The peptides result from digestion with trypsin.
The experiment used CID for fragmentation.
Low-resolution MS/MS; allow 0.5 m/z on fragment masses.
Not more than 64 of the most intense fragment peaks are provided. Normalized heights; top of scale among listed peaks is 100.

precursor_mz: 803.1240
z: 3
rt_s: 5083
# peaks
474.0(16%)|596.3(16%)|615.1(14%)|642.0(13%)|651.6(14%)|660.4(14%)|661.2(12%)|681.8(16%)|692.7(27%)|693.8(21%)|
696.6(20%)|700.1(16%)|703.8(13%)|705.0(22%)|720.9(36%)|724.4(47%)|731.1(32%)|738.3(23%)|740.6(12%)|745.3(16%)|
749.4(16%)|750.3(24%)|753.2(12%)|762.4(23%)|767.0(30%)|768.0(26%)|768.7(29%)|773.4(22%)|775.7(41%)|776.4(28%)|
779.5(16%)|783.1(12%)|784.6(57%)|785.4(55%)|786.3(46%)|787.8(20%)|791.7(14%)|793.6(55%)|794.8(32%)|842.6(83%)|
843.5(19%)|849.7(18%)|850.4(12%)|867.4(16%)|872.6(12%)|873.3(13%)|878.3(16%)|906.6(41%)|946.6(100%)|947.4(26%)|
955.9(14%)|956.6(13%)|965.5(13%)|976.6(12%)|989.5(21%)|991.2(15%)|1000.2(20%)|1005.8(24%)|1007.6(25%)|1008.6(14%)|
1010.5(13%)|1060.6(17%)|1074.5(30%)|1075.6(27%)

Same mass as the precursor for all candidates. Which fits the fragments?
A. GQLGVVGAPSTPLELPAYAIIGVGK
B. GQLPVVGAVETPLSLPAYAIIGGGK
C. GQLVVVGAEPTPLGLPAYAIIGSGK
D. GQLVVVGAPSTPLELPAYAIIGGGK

Choice D (GQLVVVGAPSTPLELPAYAIIGGGK).

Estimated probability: 99%
Assignments:
y10	946.6
y13(2+)	651.6
y14(2+)	700.1
y15(2+)	750.3
y17(2+)	842.6
y18(2+)	878.3
y19(2+)	906.6
y21(2+)	1005.8
b6	596.3
b8	724.4
y10 iso1	947.4